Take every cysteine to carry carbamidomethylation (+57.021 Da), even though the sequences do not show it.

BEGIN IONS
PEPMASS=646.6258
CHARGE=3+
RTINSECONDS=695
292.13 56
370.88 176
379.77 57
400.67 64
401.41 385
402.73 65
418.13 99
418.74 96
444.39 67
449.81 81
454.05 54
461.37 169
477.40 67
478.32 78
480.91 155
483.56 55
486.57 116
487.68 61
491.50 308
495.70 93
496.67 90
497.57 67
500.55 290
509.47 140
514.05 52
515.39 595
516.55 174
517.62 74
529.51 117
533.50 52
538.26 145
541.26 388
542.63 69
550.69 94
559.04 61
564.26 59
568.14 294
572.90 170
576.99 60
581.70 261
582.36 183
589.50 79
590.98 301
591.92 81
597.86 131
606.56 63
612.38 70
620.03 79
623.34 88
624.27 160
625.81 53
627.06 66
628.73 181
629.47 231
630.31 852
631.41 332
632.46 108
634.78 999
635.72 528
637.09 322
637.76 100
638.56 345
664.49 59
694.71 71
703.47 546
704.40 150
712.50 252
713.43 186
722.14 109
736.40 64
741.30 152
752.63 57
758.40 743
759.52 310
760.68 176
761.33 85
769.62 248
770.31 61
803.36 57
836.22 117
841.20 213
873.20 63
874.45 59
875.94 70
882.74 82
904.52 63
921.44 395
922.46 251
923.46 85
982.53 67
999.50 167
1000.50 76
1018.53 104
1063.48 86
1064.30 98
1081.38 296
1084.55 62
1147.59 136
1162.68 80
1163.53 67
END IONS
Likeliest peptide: EKTHQETYYQDNPER
Match probability: 0.99
Modified residues: none | Monoisotopic mass: 1936.8551 Da | Intensity explained: 41% | Backbone bonds with an ion: 10 of 14 | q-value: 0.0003 | From protein: Dynamin N-terminal domain-containing protein (FXB42_06115, A0A5D0WQW2)
Peak annotations:
630.31  y5
758.40  y6
515.39  y4
703.47  b11-H2O^2
921.44  y7
401.41  y3
631.41  y5 iso1
759.52  y6 iso1
590.98  b9^2
712.50  b11^2
922.46  y7 iso1
769.62  b12^2
841.20  y13^2
516.55  y4 iso1
461.37  y7^2
999.50  b8-H2O
624.27  b5
509.47  b8^2
722.14  y11^2
418.74  b7-H2O^2
882.74  b14^2
478.32  b4-H2O
612.38  y5-H2O
736.40  b6-NH3
1084.55  y8
379.77  y6^2

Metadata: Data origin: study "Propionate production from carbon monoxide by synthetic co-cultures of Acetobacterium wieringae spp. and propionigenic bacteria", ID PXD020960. The study's record names Acetobacterium wieringae and Anaerotignum neopropionicum DSM 3847. The sample: strain: Acetobacterium wieringae strain JM + Anaerotignum neopropionicum DSM 3847; material: cell pellet; treatment: carbon monoxide with 20 mM acetate; medium: basal medium with 1 mM formate, 0.1 g/L yeast extract, 20 mM acetate, CO/N2/CO2 (50:30:20) headspace; time: day 4; extract: SDS lysate, in-gel trypsin digest; fraction: gel slice 1. The proteins had been digested by trypsin. Spectra were recorded on LTQ Orbitrap using CID fragmentation. The fragment scans are low resolution (about ±0.5 m/z).